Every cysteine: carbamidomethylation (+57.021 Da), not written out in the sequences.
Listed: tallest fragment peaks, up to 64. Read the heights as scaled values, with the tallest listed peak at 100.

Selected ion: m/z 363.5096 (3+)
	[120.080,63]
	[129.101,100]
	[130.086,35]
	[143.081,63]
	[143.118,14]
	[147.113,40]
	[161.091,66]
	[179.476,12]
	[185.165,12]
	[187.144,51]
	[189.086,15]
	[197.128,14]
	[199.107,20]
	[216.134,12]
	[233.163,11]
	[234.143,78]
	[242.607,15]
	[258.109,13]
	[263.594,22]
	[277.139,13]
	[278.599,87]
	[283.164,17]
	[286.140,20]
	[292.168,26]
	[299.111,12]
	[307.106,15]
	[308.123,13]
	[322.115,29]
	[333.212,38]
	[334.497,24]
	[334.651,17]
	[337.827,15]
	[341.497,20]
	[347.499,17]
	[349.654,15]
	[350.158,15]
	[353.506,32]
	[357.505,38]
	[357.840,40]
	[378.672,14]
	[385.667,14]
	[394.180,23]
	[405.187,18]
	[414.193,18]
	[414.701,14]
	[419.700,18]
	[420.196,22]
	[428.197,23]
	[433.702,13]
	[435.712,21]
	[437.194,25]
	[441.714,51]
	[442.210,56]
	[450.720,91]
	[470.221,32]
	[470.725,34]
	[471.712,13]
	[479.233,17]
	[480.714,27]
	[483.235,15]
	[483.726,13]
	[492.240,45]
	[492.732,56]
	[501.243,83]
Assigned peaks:
- 147.113: y1 +K
- 234.143: y2 +S
- 333.212: y3 +V
- 394.180: y7(2+)
- 450.720: y8(2+) +L
- 501.243: y9(2+) +T
- 334.497: y9(3+)
- 189.086: b2 +ST
- 129.101: y1-H2O
- 130.086: y1-NH3
- 216.134: y2-H2O
- 334.651: y6-H2O(2+)
- 385.667: y7-NH3(2+)
- 441.714: y8-H2O(2+)
- 442.210: y8-NH3(2+)
- 492.240: y9-H2O(2+)
- 492.732: y9-NH3(2+)
- 161.091: a2
- 357.505: parent-H2O(3+)
- 357.840: parent-H2O(3+) 13C
Putative peptide: STLTDSLVSK, carrying a calcium ion in place of two protons (+37.947 Da) at an undetermined site (90%)
Protein: Elongation factor 2 (eef-2, P29691)
Position in protein: 33-42
Protein's organism: Caenorhabditis elegans
Observed mass: 1087.507 Da

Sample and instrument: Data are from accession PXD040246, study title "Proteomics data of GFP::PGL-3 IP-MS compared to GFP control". Sample origin: Caenorhabditis elegans. Recorded for this sample: material: embryos; treatment: heat stress (26 °C); extract: GFP-Trap immunoprecipitation. Proteins were digested with trypsin. The mass spectrometer used was Orbitrap Exploris 480, with HCD as the fragmentation method.